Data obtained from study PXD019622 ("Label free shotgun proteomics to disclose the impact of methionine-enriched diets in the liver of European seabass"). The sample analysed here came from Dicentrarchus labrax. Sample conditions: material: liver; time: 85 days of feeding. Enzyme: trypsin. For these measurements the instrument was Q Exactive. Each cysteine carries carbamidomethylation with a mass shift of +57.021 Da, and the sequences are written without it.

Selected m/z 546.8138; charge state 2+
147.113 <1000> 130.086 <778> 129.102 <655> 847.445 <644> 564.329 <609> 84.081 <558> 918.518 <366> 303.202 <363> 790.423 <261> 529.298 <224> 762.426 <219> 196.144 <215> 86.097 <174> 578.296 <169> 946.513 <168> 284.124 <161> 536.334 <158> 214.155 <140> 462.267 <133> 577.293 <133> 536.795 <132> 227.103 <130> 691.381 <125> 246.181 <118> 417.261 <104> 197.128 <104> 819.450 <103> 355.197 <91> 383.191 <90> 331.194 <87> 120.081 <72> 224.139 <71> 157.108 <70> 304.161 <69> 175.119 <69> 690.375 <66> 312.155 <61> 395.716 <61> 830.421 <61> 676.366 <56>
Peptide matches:
- RFLFPEGVK: 99%
Elemental formula: C53H81N13O12
Mass error: +0.3 ppm
Bond coverage: 6 of 8
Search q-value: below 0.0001
Protein: formyltetrahydrofolate dehydrogenase (aldh1l1, A0A8C4HCS5)
Location: 209-217
Species: Dicentrarchus labrax
Precursor neutral mass: 1091.613 Da
Order taken from the database: R1-L3
Peak assignments:
147.113 <1000>(y1) 130.086 <778>(y1-NH3) 129.102 <655>(y1-H2O) 847.445 <644>(b7) 564.329 <609>(b4) 84.081 <558>(imm. K-NH3) 918.518 <366>(a8) 303.202 <363>(y3) 790.423 <261>(b6) 529.298 <224>(y5) 762.426 <219>(a6) 196.144 <215>(?) 86.097 <174>(imm. L/I) 578.296 <169>(?) 946.513 <168>(b8) 284.124 <161>(int(PEG)) 536.334 <158>(a4) 214.155 <140>(?) 462.267 <133>(?) 577.293 <133>(?) 536.795 <132>(?) 227.103 <130>(int(PE)) 691.381 <125>(?) 246.181 <118>(y2) 417.261 <104>(b3) 197.128 <104>(?) 819.450 <103>(a7) 355.197 <91>(?) 383.191 <90>(int(PEGV)) 331.194 <87>(b5(2+)) 120.081 <72>(imm. F) 224.139 <71>(?) 157.108 <70>(?) 304.161 <69>(?) 175.119 <69>(?) 690.375 <66>(?) 312.155 <61>(?) 395.716 <61>(b6(2+)) 830.421 <61>(b7-NH3) 676.366 <56>(y6)